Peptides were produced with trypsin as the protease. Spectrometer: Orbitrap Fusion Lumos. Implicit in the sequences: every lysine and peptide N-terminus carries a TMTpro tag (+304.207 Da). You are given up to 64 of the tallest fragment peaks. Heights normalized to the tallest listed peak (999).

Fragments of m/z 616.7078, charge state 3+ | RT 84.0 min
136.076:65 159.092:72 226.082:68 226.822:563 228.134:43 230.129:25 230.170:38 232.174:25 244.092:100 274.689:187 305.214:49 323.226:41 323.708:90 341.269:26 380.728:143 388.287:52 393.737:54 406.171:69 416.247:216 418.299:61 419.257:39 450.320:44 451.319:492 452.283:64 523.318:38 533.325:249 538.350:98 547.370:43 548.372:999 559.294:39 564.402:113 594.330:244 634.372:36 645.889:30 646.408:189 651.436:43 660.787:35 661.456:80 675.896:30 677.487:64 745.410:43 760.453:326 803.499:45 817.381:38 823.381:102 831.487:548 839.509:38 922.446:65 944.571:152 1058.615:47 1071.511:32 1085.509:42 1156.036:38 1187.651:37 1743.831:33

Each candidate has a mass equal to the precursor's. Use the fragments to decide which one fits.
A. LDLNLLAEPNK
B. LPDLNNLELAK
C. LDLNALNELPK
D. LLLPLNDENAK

Result: C, LDLNALNELPK.

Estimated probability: 0.99
Fragment annotation: 451.319 y1+; 548.372 y2+; 274.689 y2++; 661.456 y3+; 418.299 b1+; 533.325 b2+; 646.408 b3+; 760.453 b4+; 831.487 b5+; 944.571 b6+; 1058.615 b7+; 1187.651 b8+; 803.499 a5+; 226.082 NE-H2O internal; 228.134 LN internal; 244.092 NE internal; 305.214 cleaved tag